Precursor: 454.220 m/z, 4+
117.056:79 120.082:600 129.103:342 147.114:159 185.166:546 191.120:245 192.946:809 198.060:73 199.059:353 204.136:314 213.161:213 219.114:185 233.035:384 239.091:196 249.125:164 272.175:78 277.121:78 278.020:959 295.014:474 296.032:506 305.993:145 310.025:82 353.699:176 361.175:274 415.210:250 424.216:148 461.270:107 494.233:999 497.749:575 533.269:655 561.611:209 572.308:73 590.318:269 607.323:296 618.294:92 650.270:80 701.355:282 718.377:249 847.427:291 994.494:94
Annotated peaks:
ion	m/z
y1	147.114
y2	204.136
y5	590.318
y6	718.377
y7	847.427
y7²⁺	424.216
y8	994.494
y8²⁺	497.749
y9²⁺	533.269
b5	650.270
y1-H2O	129.103
y5-H2O	572.308
y6-NH3	701.355
y7-H2O²⁺	415.210
immonium F	120.082
Sequence: M[Oxidation]MKENVAFEQEKEGK
Probability: 55%
Not ruled out: MM[Oxidation]KENVAFEQEKEGK (confidence 40%)
The site of the modification is ambiguous.
From protein: Serine beta-lactamase-like protein LACTB, mitochondrial (LACTB, P83111)
Neutral mass: 1812.851 Da

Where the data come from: The sample was sourced from Homo sapiens. Peptides were produced with trypsin as the protease. How were the ions fragmented? By HCD.